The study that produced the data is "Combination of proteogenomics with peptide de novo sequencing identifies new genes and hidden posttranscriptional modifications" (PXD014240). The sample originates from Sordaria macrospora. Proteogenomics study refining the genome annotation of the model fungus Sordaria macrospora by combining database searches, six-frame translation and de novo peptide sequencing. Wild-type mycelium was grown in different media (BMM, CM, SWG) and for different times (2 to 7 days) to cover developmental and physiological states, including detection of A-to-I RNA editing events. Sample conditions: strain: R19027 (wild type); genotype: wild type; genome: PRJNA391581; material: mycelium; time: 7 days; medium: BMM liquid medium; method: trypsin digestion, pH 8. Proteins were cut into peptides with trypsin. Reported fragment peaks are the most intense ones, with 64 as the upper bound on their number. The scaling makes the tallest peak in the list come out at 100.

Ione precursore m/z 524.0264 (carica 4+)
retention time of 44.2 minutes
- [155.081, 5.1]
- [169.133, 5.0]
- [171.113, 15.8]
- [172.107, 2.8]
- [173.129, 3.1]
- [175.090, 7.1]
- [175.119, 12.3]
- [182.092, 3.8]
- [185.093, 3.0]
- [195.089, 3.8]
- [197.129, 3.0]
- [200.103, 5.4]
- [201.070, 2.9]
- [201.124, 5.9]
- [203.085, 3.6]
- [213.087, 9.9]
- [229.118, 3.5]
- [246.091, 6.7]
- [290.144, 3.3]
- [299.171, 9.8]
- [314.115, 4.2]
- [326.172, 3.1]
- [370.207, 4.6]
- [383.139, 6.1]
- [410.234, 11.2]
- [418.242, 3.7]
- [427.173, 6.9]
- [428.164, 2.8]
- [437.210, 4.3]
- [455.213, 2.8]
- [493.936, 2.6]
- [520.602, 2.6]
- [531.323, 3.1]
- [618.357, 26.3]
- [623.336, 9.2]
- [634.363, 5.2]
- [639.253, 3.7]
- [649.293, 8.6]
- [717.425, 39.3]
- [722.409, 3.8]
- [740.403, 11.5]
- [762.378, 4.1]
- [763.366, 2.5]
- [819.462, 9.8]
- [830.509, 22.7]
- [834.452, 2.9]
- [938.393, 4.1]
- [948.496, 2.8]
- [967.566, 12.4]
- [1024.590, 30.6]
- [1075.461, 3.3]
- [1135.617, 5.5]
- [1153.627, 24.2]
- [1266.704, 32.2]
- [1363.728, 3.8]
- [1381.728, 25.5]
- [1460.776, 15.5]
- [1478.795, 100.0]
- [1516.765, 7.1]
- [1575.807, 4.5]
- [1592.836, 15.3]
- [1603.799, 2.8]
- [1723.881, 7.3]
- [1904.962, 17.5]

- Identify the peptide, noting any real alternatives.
  AVQAMNPDLEGHIVSLKDR
ID confidence: 99%

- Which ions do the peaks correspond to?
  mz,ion
171.113,b2
172.107,internal QA-CO
173.129,internal SL-CO
175.090,internal AM-CO
175.119,y1
185.093,internal PD-CO
195.089,internal GH
200.103,internal QA
201.124,internal SL
203.085,internal AM
213.087,internal PD
246.091,internal MN
290.144,y2
299.171,b3
370.207,b4
418.242,y3
455.213,internal PDLE
531.323,y4
618.357,y5
649.293,internal PDLEGH
717.425,y6
830.509,y7
967.566,y8
1024.590,y9
1135.617,y10-H2O
1153.627,y10
1266.704,y11
1363.728,y12-H2O
1460.776,y13-H2O
1478.795,y13
1575.807,y14-NH3
1592.836,y14
1723.881,y15
1904.962,y17-H2O
Probably co-isolated: LDPVYAELK (2+), giving b2 229.118, b3 326.172, y5 623.336, y6 722.409, y7 819.462